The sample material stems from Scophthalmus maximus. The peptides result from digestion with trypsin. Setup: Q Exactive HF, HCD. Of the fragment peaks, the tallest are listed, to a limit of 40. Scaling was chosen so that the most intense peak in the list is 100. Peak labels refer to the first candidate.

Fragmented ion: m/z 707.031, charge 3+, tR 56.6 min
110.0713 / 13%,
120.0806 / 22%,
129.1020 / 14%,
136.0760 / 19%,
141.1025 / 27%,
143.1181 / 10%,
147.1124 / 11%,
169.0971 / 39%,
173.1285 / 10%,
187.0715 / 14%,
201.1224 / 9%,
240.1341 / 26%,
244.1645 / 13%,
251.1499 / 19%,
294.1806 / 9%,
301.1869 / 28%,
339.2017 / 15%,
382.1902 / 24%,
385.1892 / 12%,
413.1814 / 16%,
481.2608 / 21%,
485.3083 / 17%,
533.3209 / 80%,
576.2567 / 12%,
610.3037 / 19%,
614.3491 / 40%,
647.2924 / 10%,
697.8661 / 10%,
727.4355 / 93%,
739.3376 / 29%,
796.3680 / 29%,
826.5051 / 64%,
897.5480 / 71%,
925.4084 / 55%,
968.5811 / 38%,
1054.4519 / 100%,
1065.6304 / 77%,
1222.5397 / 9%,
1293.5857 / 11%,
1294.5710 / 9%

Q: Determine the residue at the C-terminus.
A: K (lysine).

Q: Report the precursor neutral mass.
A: A neutral mass of 2118.071 Da follows from (m/z − 1.00728) × 3.

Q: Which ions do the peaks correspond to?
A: {"immonium H": 110.07, "y1-H2O": 129.10, "int(PA-CO)": 141.10, "y1": 147.11, "int(PA)": 169.10, "int(EG)": 187.07, "int(PAA)": 240.13, "y2": 244.16, "b2": 251.15, "y3": 301.19, "int(PAAV)": 339.20, "b3": 382.19, "b4": 481.26, "y5": 485.31, "y11²⁺": 533.32, "b10²⁺": 576.26, "b5": 610.30, "y6": 614.35, "b12²⁺": 647.29, "y7": 727.44, "b6": 739.34, "b7": 796.37, "y8": 826.51, "y9": 897.55, "b8": 925.41, "y10": 968.58, "b9": 1054.45, "y11": 1065.63, "b11": 1222.54, "b12": 1293.59}

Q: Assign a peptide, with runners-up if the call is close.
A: LHMVEEGEEPAAVIEALGPK
Estimated probability: 0.99
Could also be: n/a

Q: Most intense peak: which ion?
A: The signal at m/z 1054.4519 is annotated b9: the first 9 residues (LHMVEEGEE), charge 1+.

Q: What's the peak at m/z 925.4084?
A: The signal at m/z 925.4084 corresponds to b8, namely the first 8 residues (LHMVEEGE), charge 1+.